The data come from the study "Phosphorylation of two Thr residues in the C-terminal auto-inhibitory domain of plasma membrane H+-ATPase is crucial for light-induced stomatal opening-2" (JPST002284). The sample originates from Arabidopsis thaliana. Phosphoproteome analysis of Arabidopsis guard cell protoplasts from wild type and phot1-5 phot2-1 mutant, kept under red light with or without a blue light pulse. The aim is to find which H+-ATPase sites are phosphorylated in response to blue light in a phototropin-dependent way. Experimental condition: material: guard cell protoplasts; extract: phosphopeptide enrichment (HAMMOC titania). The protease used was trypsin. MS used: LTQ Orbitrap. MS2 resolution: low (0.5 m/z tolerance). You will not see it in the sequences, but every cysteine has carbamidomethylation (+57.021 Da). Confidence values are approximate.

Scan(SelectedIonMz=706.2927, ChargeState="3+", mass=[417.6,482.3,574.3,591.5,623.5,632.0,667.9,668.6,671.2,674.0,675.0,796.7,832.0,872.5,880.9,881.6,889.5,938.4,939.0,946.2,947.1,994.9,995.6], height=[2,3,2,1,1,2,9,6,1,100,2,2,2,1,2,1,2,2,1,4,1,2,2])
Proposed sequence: KLDAAEEDS(ph)DENESSKGGR (65%) or KLDAAEEDSDENESS(ph)KGGR (20%) or KLDAAEEDSDENES(ph)SKGGR (15%)
Neutral mass: 2115.856 Da
Peak assignments under the best match: 674.0 (precursor-H3PO4³⁺), 946.2 (y18-H3PO4²⁺), 889.5 (y17-H3PO4²⁺), 938.4 (y17²⁺), 796.7 (y15-H3PO4²⁺), 632.0 (y12-H3PO4²⁺)